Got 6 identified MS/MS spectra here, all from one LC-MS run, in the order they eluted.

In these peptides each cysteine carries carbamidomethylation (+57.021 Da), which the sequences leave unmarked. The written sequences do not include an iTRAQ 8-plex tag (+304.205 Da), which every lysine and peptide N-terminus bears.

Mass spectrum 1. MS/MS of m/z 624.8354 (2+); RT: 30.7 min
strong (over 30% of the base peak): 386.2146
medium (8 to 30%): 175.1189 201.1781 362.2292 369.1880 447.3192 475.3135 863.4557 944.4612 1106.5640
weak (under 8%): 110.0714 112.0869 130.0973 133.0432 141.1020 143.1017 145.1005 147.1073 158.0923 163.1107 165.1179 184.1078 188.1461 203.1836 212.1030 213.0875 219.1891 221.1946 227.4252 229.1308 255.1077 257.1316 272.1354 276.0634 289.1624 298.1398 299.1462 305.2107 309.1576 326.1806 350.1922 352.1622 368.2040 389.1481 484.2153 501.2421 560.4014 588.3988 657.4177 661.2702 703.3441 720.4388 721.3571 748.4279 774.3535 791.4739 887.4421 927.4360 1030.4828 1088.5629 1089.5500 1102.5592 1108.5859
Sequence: GLLCDPNR [high]
Assignments: 112.0869 [immonium R-NH3], 133.0432 [immonium C(cam)], 158.0923 [y_1-NH3], 175.1189 [y_1], 184.1078 [internal PN-CO], 212.1030 [internal PN], 213.0875 [internal DP], 272.1354 [y_2-NH3], 276.0634 [internal CD], 289.1624 [y_2], 305.2107 [tag ion], 362.2292 [b_1], 368.2040 [y_3-H2O], 369.1880 [y_3-NH3], 386.2146 [y_3], 389.1481 [internal LCD], 447.3192 [a_2], 475.3135 [b_2], 484.2153 [y_4-NH3], 501.2421 [y_4], 560.4014 [a_3], 588.3988 [b_3], 661.2702 [y_5], 720.4388 [a_4], 748.4279 [b_4], 774.3535 [y_6], 863.4557 [b_5], 887.4421 [y_7]

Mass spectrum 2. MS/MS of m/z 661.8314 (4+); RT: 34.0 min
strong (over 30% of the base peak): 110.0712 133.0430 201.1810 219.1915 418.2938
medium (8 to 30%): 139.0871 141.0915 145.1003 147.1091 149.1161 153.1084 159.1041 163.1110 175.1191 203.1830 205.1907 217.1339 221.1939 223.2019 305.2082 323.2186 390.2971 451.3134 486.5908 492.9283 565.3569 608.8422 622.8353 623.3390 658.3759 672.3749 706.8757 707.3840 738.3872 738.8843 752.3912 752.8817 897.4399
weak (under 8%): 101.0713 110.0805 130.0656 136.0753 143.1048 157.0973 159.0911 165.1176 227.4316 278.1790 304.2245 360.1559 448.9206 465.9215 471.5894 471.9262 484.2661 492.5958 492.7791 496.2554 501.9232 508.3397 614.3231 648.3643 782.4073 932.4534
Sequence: IHTGDRPYVCPFDGCNK [high]
Assignments: 110.0712 [immonium H], 133.0430 [immonium C(cam)], 136.0753 [immonium Y], 278.1790 [b_2++], 305.2082 [tag ion], 360.1559 [internal PFD], 390.2971 [a_1], 418.2938 [b_1], 451.3134 [y_1], 484.2661 [b_6-NH3++], 492.7791 [b_6++], 501.9232 [b_10+++], 565.3569 [y_2], 614.3231 [b_8-NH3++], 622.8353 [b_8++], 623.3390 [b_8++ isotope], 672.3749 [b_9++], 752.3912 [b_10++], 782.4073 [y_4], 897.4399 [y_5]

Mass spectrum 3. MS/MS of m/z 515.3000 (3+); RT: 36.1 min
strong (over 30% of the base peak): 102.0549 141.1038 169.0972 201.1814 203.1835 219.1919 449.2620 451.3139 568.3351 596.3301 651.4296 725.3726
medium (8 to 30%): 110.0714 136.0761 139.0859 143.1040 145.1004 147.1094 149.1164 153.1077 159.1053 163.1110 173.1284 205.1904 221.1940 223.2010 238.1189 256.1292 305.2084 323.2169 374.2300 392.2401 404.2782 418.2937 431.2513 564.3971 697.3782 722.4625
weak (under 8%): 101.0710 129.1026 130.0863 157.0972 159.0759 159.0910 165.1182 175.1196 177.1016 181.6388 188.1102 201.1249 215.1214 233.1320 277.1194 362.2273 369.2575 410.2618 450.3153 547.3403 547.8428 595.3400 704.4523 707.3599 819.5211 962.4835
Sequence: SGFEPASLK [high]
Assignments: 102.0549 [immonium E], 159.0759 [internal AS], 169.0972 [internal PA], 256.1292 [internal PAS], 305.2084 [tag ion], 392.2401 [b_1], 410.2618 [y_5++], 431.2513 [b_2-H2O], 449.2620 [b_2], 451.3139 [y_1], 564.3971 [y_2], 568.3351 [a_3], 596.3301 [b_3], 651.4296 [y_3], 697.3782 [a_4], 704.4523 [y_4-H2O], 707.3599 [b_4-H2O], 722.4625 [y_4], 725.3726 [b_4], 819.5211 [y_5], 962.4835 [b_7-H2O]

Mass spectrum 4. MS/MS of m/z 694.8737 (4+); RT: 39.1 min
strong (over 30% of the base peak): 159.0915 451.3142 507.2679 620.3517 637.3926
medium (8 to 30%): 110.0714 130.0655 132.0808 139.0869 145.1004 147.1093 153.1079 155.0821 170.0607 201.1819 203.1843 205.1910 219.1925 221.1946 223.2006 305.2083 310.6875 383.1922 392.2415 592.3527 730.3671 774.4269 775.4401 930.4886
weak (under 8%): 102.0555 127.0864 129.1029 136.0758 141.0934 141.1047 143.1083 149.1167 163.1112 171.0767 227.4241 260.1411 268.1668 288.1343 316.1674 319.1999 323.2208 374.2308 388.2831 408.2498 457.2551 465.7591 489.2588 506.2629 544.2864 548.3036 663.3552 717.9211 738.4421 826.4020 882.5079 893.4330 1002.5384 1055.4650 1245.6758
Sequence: SDLPGLDKDTEDGSTWK [high]
Assignments: 102.0555 [immonium E], 127.0864 [internal PG-CO], 155.0821 [internal PG], 159.0915 [immonium W], 288.1343 [internal TW], 305.2083 [tag ion], 310.6875 [y_2-NH3++], 319.1999 [y_2++], 383.1922 [internal DLPG], 392.2415 [b_1], 451.3142 [y_1], 489.2588 [b_2-H2O], 507.2679 [b_2], 592.3527 [a_3], 620.3517 [b_3], 637.3926 [y_2], 663.3552 [internal DKD], 717.9211 [b_8++], 738.4421 [y_3], 774.4269 [b_5], 775.4401 [b_9++], 882.5079 [y_5], 1002.5384 [b_7]

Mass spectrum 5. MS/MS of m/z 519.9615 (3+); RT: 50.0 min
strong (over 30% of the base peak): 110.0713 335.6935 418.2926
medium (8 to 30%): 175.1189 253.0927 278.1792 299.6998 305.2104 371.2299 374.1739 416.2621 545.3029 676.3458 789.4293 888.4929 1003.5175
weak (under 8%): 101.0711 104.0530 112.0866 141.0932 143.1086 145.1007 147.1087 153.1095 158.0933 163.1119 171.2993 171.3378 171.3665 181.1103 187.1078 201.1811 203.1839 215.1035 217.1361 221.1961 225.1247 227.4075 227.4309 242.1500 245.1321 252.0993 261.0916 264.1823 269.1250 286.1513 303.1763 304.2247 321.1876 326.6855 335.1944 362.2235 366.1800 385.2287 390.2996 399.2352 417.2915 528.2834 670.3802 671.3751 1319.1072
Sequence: LHDVLMELQR [high]
Assignments: 101.0711 [immonium Q], 104.0530 [immonium M], 110.0713 [immonium H], 112.0866 [immonium R-NH3], 158.0933 [y_1-NH3], 175.1189 [y_1], 187.1078 [internal DV-CO], 215.1035 [internal DV], 217.1361 [internal LM-CO], 242.1500 [internal LQ], 245.1321 [internal LM], 253.0927 [internal HD], 261.0916 [internal ME], 278.1792 [b_2++], 286.1513 [y_2-NH3], 303.1763 [y_2], 305.2104 [tag ion], 326.6855 [b_3-H2O++], 335.6935 [b_3++], 374.1739 [internal LME], 385.2287 [b_4++], 390.2996 [a_1], 399.2352 [y_3-NH3], 416.2621 [y_3], 418.2926 [b_1], 528.2834 [y_4-NH3], 545.3029 [y_4], 670.3802 [b_3], 676.3458 [y_5], 789.4293 [y_6], 888.4929 [y_7], 1003.5175 [y_8]

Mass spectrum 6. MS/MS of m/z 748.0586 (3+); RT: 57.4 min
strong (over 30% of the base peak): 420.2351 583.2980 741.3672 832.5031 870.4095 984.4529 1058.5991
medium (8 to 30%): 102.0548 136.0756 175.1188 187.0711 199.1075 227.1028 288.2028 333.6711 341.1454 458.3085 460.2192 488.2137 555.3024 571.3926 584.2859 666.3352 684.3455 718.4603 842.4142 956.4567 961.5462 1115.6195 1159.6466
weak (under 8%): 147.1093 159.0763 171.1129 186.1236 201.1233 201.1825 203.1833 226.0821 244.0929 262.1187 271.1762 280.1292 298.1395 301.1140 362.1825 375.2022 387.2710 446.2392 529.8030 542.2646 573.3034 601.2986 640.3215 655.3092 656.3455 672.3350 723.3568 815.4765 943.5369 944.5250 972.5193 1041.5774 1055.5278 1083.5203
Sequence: DYTGENVTPENFLAVLR [high]
Assignments: 102.0548 [immonium E], 136.0756 [immonium Y], 159.0763 [internal TG], 171.1129 [internal AV], 175.1188 [y_1], 187.0711 [internal GE], 199.1075 [internal TP], 201.1233 [internal VT], 226.0821 [internal EN-H2O], 227.1028 [internal PE], 244.0929 [internal EN], 262.1187 [internal NF], 271.1762 [y_2-NH3], 288.2028 [y_2], 301.1140 [internal GEN], 341.1454 [internal PEN], 375.2022 [internal NFL], 387.2710 [y_3], 420.2351 [b_1], 446.2392 [internal NFLA], 458.3085 [y_4], 488.2137 [internal PENF], 529.8030 [y_9++], 555.3024 [a_2], 571.3926 [y_5], 583.2980 [b_2], 601.2986 [internal PENFL], 666.3352 [b_3-H2O], 672.3350 [internal PENFLA], 684.3455 [b_3], 718.4603 [y_6], 723.3568 [b_4-H2O], 741.3672 [b_4], 815.4765 [y_7-NH3], 832.5031 [y_7], 842.4142 [a_5], 870.4095 [b_5], 943.5369 [y_8-H2O], 944.5250 [y_8-NH3], 956.4567 [a_6], 961.5462 [y_8], 984.4529 [b_6], 1041.5774 [y_9-NH3], 1055.5278 [a_7], 1058.5991 [y_9], 1083.5203 [b_7], 1159.6466 [y_10]

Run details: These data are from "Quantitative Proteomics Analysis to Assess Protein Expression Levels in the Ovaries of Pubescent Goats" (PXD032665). The sample was obtained from Capra hircus. Ovarian proteins extracted, trypsin digested, iTRAQ labelled and pooled; Easy-nLC 1200 C18 nano-LC (60 min gradient) coupled to Orbitrap Exploris 480, nano-ESI positive, data-dependent acquisition with HCD. The sample: strain: Anhui white goat; material: ovary; itraq mix: prepubertal and pubertal ovaries. The sample was digested using trypsin.